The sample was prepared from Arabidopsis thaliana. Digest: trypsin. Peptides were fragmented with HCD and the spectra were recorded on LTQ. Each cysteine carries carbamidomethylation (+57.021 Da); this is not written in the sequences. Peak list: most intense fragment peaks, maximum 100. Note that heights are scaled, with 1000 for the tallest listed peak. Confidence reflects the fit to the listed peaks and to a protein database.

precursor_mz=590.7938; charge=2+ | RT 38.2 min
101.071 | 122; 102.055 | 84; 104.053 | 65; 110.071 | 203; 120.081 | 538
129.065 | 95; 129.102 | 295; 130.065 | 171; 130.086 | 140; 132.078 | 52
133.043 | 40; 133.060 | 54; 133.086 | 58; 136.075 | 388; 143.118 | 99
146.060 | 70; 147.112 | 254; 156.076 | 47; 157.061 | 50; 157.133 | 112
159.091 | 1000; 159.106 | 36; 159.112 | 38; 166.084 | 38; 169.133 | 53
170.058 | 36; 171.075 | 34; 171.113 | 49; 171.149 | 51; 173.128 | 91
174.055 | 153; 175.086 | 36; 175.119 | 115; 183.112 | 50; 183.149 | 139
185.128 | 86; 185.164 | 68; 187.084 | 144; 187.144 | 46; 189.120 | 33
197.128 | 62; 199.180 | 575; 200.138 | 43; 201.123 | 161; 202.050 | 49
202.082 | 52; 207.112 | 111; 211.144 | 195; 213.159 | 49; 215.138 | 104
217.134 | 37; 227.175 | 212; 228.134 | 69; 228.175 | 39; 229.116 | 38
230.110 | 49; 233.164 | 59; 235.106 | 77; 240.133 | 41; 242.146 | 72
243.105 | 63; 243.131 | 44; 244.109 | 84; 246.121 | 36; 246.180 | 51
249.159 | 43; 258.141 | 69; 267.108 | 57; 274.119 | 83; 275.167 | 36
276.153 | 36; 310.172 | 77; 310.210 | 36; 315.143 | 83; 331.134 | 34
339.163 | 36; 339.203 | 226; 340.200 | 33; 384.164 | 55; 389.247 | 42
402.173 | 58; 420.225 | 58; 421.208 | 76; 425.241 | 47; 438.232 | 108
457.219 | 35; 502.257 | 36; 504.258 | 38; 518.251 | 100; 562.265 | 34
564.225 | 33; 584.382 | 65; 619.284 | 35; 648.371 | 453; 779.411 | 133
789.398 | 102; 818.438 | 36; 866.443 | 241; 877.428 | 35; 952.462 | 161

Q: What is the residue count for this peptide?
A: Its length is 10 residues.

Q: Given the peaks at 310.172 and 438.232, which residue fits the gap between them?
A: Observed 128.060, residue mass 128.059, matched to glutamine (Q).

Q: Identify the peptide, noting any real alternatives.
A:
1. AGWSMPIQYK (confidence 99%)

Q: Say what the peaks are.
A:
mz,ion
101.071,a2
104.053,imm(M)
129.065,b2
129.102,y1-H2O
130.086,y1-NH3
136.075,imm(Y)
147.112,y1
159.091,imm(W)
310.172,y2
315.143,b3
339.203,internal-PIQ
384.164,b4-H2O
402.173,b4
420.225,y3-H2O
421.208,y3-NH3
438.232,y3
518.251,y8-NH3++
648.371,y5
779.411,y6
866.443,y7

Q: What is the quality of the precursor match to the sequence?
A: By calculation the m/z is 590.7946, which means an error of -1.4 ppm.

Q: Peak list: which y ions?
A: y1, y2, y3, y5, y6 and y7.